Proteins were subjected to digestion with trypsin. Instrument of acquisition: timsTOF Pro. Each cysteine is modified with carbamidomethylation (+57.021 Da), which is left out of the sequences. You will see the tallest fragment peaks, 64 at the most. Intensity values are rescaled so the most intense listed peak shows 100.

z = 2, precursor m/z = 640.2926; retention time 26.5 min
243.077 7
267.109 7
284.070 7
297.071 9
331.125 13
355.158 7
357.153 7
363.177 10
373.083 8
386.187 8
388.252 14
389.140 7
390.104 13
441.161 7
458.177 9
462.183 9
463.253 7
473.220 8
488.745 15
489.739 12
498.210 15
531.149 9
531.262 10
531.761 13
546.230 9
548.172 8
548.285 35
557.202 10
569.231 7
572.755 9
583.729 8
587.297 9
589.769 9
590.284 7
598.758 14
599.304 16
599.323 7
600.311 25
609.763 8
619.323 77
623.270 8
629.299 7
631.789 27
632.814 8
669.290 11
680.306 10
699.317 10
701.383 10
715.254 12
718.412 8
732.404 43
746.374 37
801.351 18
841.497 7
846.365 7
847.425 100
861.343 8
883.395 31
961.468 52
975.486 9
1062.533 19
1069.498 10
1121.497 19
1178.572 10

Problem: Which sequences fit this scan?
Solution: TGCNDLACLQK
Confidence in the match: very strong, 99%
Next best: n/a

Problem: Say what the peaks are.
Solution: 847.425: y7; 619.323: y5; 961.468: y8; 732.404: y6; 548.285: y4; 1121.497: y9; 388.252: y3; 390.104: int(CND); 531.262: y4-17; 531.149: b5-17; 589.769: y10(2+); 548.172: b5

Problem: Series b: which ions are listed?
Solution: b5.

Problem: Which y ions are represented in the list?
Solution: y3, y4, y5, y6, y7, y8, y9 and y10.